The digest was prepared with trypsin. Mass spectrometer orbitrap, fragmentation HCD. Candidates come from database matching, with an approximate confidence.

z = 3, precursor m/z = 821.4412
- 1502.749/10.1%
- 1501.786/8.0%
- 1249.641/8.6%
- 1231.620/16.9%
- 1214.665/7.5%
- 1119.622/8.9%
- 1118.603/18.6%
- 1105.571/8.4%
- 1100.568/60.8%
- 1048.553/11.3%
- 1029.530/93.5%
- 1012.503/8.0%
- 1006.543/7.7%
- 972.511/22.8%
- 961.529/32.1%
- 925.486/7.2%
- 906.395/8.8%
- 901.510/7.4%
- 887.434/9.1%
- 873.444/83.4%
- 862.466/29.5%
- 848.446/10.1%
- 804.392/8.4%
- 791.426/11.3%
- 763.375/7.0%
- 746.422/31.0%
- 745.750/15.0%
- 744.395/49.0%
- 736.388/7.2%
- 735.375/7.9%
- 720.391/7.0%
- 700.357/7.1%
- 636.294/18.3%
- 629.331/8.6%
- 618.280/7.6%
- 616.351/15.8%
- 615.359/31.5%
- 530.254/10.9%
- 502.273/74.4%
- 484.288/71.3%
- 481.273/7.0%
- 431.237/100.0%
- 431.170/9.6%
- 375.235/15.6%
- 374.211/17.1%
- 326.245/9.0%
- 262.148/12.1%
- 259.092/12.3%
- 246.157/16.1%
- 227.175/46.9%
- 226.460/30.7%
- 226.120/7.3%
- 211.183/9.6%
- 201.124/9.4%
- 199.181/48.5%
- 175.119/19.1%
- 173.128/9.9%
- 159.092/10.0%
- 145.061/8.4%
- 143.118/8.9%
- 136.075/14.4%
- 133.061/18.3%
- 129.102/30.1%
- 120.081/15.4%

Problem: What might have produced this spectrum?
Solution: LIVSSYQAVSGSGIAGVEELAGQAR
Est. probability: 90%

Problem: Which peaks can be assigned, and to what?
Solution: immonium Y = 136.075, internal SG = 145.061, y1 = 175.119, a2 = 199.181, b2 = 227.175, y2 = 246.157, internal EE = 259.092, b3 = 326.245, y3 = 374.211, y4 = 431.237, y5 = 502.273, y6 = 615.359, y7 = 744.395, b7 = 791.426, b8 = 862.466, y8 = 873.444, b9 = 961.529, y9 = 972.511, y10-NH3 = 1012.503, y10 = 1029.530, b10 = 1048.553, y11 = 1100.568, b11 = 1105.571, b13-H2O = 1231.620, b13 = 1249.641, y16 = 1501.786

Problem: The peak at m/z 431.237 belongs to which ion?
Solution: m/z 431.237 is y4: the last 4 residues (GQAR), charge 1+.